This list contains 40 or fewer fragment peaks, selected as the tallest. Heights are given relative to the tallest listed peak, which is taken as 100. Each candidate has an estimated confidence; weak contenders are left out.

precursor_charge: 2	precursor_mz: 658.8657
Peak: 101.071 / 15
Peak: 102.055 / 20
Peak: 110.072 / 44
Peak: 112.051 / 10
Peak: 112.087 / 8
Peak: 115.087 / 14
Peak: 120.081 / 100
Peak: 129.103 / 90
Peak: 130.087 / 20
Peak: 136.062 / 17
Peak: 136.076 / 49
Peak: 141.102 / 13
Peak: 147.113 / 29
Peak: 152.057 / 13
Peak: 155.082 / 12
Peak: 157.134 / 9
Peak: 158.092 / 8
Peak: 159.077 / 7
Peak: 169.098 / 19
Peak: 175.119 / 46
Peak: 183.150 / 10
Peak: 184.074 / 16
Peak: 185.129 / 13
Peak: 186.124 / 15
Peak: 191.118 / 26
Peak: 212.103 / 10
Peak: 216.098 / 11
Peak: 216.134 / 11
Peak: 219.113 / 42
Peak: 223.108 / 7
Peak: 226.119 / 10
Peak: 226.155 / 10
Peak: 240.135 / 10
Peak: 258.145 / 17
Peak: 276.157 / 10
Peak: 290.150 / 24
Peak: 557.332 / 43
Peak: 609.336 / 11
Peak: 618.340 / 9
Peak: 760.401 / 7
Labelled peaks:
  147.113 y1+ +K
  276.157 y2+ +E
  557.332 y5+ +PAL
  219.113 b2+ +FA
  290.150 b3+ +A
  760.401 b8+
  129.103 y1-H2O+
  130.087 y1-NH3+
  258.145 y2-H2O+
  191.118 a2+
  102.055 imm E
  120.081 imm F
ID: FAAAGKVDPALEK, 0.90
PTMs: none | Precursor mass error: +2.5 ppm | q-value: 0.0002 | Protein match: 40S ribosomal protein S8 (NCU08500, V5IPM8) | Position in protein: 150-162 | Precursor neutral mass: 1315.717 Da | Order not shown by the fragments: F1-A2, A4-D8, P9-L11

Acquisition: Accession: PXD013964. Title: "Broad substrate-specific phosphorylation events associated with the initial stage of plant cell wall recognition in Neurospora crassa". The sample derives from Neurospora crassa. Experimental condition: strain: FGSC 2489; genotype: wild type; medium: Vogel's salts, pre-grown on 2% sucrose; treatment: glucomannodextrins; dose: 2 mM; time: 2 minute; extract: IMAC phosphopeptide enrichment. The enzyme used for digestion was trypsin. Instrument used: Q Exactive.